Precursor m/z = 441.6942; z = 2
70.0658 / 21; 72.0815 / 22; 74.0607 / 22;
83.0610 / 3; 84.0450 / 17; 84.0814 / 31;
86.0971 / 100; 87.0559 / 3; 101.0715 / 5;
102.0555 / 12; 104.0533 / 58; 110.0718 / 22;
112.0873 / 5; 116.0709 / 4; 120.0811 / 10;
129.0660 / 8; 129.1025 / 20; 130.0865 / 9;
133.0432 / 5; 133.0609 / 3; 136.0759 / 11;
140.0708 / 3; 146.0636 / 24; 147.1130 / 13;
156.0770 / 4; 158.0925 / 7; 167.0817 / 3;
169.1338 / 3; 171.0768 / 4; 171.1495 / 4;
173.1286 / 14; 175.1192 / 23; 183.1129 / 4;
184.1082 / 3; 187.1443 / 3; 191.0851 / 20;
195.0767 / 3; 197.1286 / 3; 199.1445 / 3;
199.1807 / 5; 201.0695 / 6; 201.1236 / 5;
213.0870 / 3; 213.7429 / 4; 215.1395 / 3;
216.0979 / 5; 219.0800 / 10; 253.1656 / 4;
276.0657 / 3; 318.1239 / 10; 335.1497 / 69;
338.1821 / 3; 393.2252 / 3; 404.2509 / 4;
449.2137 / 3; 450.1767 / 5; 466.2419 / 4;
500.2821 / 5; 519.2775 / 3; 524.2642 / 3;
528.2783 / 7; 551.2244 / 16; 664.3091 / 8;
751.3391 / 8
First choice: MSITDC[Carbamidomethyl]R - very strong
Modifications: carbamidomethylation on C6
Calculated mass: 881.3735 Da
Backbone bonds with an ion: 6 of 6
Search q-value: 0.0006
Observed mass: 881.374 Da
Specificity: one end was not made by the enzyme
Peak identities:
  86.0971 imm L/I
  335.1497 y2
  104.0533 imm M
  175.1192 y1
  74.0607 imm T
  191.0851 a2
  551.2244 y4
  173.1286 SI-CO internal
  219.0800 b2
  318.1239 y2-NH3
  751.3391 y6
  664.3091 y5
  158.0925 y1-NH3
  201.0695 b2-H2O
  133.0432 imm C(cam)
  201.1236 SI internal
  450.1767 y3
  112.0873 imm R-NH3
  183.1129 SI-H2O internal
  215.1395 IT internal
  197.1286 IT-H2O internal
  187.1443 IT-CO internal
  276.0657 DC[Carbamidomethyl] internal

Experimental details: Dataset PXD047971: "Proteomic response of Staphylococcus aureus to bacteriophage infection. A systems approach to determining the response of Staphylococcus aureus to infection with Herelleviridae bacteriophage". Organism of origin: Staphylococcus aureus. Sample conditions: strain: SA191REV (sequence type 239); material: cells; medium: LB. Digestion was done with trypsin. The spectra were recorded on Q Exactive HF.